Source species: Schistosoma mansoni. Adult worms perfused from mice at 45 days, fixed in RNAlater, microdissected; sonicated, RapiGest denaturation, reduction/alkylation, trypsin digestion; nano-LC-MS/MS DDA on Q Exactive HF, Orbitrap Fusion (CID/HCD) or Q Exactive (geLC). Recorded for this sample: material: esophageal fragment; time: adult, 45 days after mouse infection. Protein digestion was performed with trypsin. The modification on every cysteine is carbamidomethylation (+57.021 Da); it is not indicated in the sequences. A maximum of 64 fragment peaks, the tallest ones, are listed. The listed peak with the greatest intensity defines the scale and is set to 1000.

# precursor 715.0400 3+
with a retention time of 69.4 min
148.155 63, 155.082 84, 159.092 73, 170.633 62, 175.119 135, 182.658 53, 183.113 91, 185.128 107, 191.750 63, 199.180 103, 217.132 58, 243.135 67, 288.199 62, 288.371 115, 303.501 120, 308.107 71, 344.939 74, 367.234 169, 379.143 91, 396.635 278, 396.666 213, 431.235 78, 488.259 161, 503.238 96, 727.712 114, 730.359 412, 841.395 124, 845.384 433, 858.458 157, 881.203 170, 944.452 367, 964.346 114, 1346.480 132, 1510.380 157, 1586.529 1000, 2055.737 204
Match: IAFCLVPGVIEVDNQGQQR [0.90]
Modified residues: only the fixed ones | Elemental formula: C93H151N27O29S | Calculated monoisotopic mass: 2142.0892 Da | Precursor error: +4.2 ppm | Measured neutral mass: 2142.098 Da
Ion assignments:
148.155 63 "unassigned", 155.082 84 "unassigned", 159.092 73 "unassigned", 170.633 62 "unassigned", 175.119 135 "y1", 182.658 53 "unassigned", 183.113 91 "unassigned", 185.128 107 "b2", 191.750 63 "unassigned", 199.180 103 "unassigned", 217.132 58 "unassigned", 243.135 67 "unassigned", 288.199 62 "unassigned", 288.371 115 "unassigned", 303.501 120 "unassigned", 308.107 71 "unassigned", 344.939 74 "unassigned", 367.234 169 "int. LVPG", 379.143 91 "int. AFC", 396.635 278 "unassigned", 396.666 213 "unassigned", 431.235 78 "y3", 488.259 161 "y4", 503.238 96 "unassigned", 727.712 114 "unassigned", 730.359 412 "y6", 841.395 124 "unassigned", 845.384 433 "y7", 858.458 157 "b8", 881.203 170 "unassigned", 944.452 367 "y8", 964.346 114 "unassigned", 1346.480 132 "unassigned", 1510.380 157 "unassigned", 1586.529 1000 "unassigned", 2055.737 204 "unassigned"